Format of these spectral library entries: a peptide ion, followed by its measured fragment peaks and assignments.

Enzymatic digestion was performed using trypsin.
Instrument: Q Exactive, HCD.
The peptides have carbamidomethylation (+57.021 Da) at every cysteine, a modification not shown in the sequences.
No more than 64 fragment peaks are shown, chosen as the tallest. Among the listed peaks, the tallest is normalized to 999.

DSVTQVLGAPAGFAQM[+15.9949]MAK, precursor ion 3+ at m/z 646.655
136.076	310
141.102	672 internal AP-CO
147.113	337 y_1
169.097	656 internal AP
171.113	173 internal LG
173.128	222
175.071	321 a_2
175.119	145
177.102	248
183.113	183
185.055	149 b_2-H2O
185.165	155 internal VL-CO
195.076	132
200.139	192 y_2-H2O
201.123	276 y_2-NH3
203.066	388 b_2
212.103	140 internal TQ-H2O
213.159	162 internal VL
218.150	277 y_2
226.118	586 internal GAP
228.134	194 internal QV
230.113	937 internal TQ
256.129	146
270.181	219 internal VLG
284.124	753 b_3-H2O
302.134	252 b_3
311.171	163 internal VTQ-H2O
320.124	155
329.181	564 internal VTQ
341.217	139 internal QVL
345.192	258
349.190	177 y_3
385.171	246 b_4-H2O
403.182	292 b_4
432.227	202 y_4-CH4SO
496.227	300 y_4
497.272	146
502.255	360 y_10-CH4SO²⁺
513.230	222 b_5-H2O
531.240	203 b_5
534.254	986 y_10²⁺
570.325	159
572.283	135 internal PAGFAQ
612.299	223 b_6-H2O
624.283	373 y_5
630.309	331 b_6
631.321	456 y_6-CH4SO
695.320	741 y_6
763.413	141
778.389	161 y_7-CH4SO
800.412	150 b_8
835.413	754 y_8-CH4SO
842.387	235 y_7
853.440	129 b_9-H2O
859.419	132
860.464	269
871.449	172 b_9
899.411	999 y_8
906.450	360 y_9-CH4SO
970.448	533 y_9
1003.502	651 y_10-CH4SO
1067.501	724 y_10
1131.560	185 y_12-CH4SO
1195.560	220 y_12
Confidence in the match: 90%
Other possibilities: DSVTQVLGAPAGFAQMM[+15.9949]AK, 10%

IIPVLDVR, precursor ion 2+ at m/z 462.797
70.066	500 imm(P)
72.081	35 imm(V)
77.602	15
86.097	999 imm(L/I)
91.926	50
120.081	11
169.133	441 internal PV-CO
175.119	97 y_1
197.128	261 internal PV
199.180	643 a_2
227.175	120 b_2
257.161	20 y_2-NH3
274.187	760 y_2
310.212	21 internal IPV
328.187	18 internal VLD
349.713	347 y_6²⁺
359.028	54
389.214	45 y_3
425.239	118 internal PVLD
502.298	263 y_4
601.366	140 y_5
698.419	423 y_6
Confidence in the match: 99%

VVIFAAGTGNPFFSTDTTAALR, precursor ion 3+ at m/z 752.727
171.113	66
171.149	448 a_2
175.119	224 y_1
185.129	52 internal AL
185.165	53 internal VI-CO
199.144	665 b_2
201.123	55
212.103	125 internal NP
213.160	63 internal VI
217.133	382 internal PF-CO
219.113	69 internal FA
233.165	132 internal IF-CO
234.145	55
245.128	241 internal PF
261.160	143 internal IF
273.119	51 internal TGN
288.202	75 y_2
290.150	53 internal FAA
300.156	61
312.228	267 b_3
318.182	84
321.177	55
330.141	71 internal GTGN
332.197	99 internal IFA
333.123	54
341.219	78
359.172	85 internal NPF
359.240	116 y_3
360.228	59 internal VIF
375.222	82
383.167	56
389.219	76
392.196	69 internal PFF
401.179	73
417.249	67
430.277	148 y_4
431.262	101 internal VIFA
488.287	66
502.303	86
530.334	115 b_5
531.328	169 y_5
559.289	57
601.372	85 b_6
632.372	508 y_6
732.367	70
747.401	336 y_7
779.367	63
798.449	59 b_9-H2O
847.369	63
848.447	371 y_8
899.461	105
909.444	66
912.494	67 b_10-H2O
917.469	79 y_9-H2O
918.507	185
930.506	158 b_10
935.479	999 y_9
1064.539	68 y_10-H2O
1065.561	55
1082.548	847 y_10
1229.613	123 y_11
1308.661	52 y_12-H2O
1309.664	55 y_12-H2O M+1
1326.673	333 y_12
Confidence in the match: 99%